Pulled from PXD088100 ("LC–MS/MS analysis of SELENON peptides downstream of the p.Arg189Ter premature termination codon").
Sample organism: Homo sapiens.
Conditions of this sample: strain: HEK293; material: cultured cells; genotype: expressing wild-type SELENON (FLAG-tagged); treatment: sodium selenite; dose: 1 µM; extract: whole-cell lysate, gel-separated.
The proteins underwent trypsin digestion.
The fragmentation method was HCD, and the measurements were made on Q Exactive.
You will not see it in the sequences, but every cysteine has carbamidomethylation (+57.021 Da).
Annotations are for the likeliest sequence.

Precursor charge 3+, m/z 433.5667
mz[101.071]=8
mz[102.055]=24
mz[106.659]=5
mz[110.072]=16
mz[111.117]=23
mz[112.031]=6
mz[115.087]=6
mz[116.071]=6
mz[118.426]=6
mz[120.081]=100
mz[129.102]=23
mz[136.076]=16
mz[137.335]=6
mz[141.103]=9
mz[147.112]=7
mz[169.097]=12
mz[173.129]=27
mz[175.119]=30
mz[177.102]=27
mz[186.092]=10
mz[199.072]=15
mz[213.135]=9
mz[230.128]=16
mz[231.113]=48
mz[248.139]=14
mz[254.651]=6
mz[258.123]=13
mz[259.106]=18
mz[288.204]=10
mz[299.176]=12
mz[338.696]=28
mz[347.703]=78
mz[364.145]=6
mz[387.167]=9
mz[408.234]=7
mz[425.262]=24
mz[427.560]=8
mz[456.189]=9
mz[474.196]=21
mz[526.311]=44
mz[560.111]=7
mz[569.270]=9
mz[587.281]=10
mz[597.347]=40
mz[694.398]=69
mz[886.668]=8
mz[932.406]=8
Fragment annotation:
a1	101.071
imm(E)	102.055
imm(H)	110.072
imm(F)	120.081
internal-PA-CO	141.103
internal-PA	169.097
y1	175.119
y3^2+	213.135
a2	248.139
y4-H2O^2+	254.651
b2-H2O	258.123
b2-NH3	259.106
y2	288.204
y5^2+	299.176
y6-H2O^2+	338.696
y6^2+	347.703
b3-H2O	387.167
y3-NH3	408.234
y3	425.262
precursor-H2O^3+	427.560
b4-H2O	474.196
y4	526.311
b5-H2O	587.281
y5	597.347
y6	694.398
ID: QFESLPATHIR
Certainty: confident
Elemental formula: C58H91N17O17
Monoisotopic mass: 1297.6779 Da
Bonds covered: 6 of 10
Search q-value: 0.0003
From protein: Metastasis-associated protein MTA2 (MTA2, O94776)
Location: 93-103